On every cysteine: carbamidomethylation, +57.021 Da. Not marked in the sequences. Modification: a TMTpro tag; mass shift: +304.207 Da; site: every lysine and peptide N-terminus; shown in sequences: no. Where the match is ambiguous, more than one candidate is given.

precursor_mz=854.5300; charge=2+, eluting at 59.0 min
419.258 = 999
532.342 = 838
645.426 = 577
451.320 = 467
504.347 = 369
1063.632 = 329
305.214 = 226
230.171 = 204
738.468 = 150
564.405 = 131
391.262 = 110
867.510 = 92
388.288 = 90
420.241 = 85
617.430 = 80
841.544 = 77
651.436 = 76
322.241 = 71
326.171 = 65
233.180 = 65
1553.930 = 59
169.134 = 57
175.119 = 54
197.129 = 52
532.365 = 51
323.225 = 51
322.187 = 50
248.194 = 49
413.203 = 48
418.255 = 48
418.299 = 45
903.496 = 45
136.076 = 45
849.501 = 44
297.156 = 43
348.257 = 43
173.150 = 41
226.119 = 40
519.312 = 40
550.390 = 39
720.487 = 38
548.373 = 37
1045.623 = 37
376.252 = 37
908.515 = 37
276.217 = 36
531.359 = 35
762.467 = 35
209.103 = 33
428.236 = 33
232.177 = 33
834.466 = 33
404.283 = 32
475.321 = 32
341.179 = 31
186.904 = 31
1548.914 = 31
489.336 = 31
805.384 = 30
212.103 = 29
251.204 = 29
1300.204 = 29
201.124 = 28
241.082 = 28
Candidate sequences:
1) NILPVESSLK - confident
Mods: only the fixed ones
Precursor error: +1.6 ppm
Bonds covered: 8 of 9
Residues the ladder does not order: P4-V5
Assignments:
* 169.134 = internal PV-CO
* 197.129 = internal PV
* 201.124 = internal SL
* 305.214 = tag ion
* 326.171 = internal PVE
* 391.262 = a1+
* 413.203 = internal PVES
* 419.258 = b1+
* 451.320 = y1+
* 504.347 = a2+
* 532.342 = b2+
* 564.405 = y2+
* 617.430 = a3+
* 645.426 = b3+
* 651.436 = y3+
* 738.468 = y4+
* 841.544 = b5+
* 849.501 = y5-H2O+
* 867.510 = y5+
* 1045.623 = y7-H2O+
* 1063.632 = y7+

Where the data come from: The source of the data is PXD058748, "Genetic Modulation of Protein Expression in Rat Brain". Material from Rattus norvegicus was analysed. The sample: material: whole brain. The protein sample was treated with trypsin for digestion. The spectra come from Orbitrap Fusion, and fragmentation was by HCD.